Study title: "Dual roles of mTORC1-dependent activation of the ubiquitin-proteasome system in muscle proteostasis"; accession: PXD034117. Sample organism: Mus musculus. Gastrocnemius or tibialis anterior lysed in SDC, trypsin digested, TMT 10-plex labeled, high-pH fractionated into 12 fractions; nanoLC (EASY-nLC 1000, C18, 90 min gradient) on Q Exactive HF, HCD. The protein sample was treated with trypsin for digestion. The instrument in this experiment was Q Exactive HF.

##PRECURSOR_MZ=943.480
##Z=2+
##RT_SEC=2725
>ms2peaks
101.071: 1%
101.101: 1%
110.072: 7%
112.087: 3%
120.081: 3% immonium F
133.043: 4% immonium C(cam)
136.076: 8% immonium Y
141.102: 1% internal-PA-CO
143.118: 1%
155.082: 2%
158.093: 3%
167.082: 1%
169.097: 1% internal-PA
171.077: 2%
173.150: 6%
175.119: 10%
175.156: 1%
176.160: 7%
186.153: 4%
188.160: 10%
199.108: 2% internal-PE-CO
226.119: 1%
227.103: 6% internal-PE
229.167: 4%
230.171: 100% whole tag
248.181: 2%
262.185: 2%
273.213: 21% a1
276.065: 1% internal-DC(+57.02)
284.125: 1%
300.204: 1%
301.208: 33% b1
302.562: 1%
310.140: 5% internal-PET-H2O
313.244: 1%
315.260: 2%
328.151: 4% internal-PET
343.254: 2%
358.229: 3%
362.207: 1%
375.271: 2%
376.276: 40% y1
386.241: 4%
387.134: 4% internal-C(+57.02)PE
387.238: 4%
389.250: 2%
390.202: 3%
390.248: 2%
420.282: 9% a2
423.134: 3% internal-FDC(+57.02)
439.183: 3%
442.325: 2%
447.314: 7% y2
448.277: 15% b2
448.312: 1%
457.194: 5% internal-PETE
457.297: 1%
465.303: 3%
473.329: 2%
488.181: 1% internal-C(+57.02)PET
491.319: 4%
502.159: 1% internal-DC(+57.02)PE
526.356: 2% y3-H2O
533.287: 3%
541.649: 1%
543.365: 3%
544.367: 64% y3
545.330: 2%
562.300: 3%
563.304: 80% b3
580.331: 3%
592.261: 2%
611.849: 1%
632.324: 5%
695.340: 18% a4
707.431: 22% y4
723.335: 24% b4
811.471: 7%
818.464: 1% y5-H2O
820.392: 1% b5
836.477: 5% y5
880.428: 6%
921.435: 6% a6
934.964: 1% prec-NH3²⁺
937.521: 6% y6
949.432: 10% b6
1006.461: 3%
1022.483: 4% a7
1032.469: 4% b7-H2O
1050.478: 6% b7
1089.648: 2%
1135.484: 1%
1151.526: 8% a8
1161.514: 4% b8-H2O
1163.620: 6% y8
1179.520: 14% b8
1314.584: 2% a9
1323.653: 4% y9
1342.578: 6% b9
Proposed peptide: (+229.16)-AFDC(+57.02)PETEYPAK(+229.16) [99%]
Monoisotopic mass: 1884.9333 Da | Explained intensity: 79% | Protein match: Nardilysin (Nrdc, Q8BHG1)